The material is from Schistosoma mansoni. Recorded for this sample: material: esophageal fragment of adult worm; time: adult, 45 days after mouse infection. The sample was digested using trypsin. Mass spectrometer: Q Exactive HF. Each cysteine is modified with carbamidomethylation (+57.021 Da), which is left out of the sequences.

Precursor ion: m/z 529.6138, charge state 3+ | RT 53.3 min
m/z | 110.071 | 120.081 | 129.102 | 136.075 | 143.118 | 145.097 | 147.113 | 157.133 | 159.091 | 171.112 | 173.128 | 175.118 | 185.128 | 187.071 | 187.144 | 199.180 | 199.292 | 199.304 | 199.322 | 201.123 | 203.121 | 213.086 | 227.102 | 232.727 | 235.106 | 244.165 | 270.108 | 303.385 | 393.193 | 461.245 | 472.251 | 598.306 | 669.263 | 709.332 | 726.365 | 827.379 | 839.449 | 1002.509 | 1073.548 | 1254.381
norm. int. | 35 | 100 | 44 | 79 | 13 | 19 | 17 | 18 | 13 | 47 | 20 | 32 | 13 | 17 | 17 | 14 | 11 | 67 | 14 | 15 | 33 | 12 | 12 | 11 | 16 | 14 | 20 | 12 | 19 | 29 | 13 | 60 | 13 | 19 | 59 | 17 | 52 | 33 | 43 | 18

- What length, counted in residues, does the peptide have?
  15 residues long.

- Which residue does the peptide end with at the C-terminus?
  Arginine (R)

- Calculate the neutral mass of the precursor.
  The calculation (m/z − 1.00728) × 3 returns 1585.820 Da.

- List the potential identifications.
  {"LGETLAYLQHAASGR": "99%"}

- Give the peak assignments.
  175.118 [y1] | 461.245 [y5] | 598.306 [y6] | 726.365 [y7] | 839.449 [y8] | 1002.509 [y9] | 1073.548 [y10] | 171.112 [b2] | 709.332 [y7-NH3] | 143.118 [a2] | 157.133 [int LA-CO] | 185.128 [int LA] | 187.071 [int GE] | 235.106 [int AY] | 110.071 [Imm-H] | 136.075 [Imm-Y]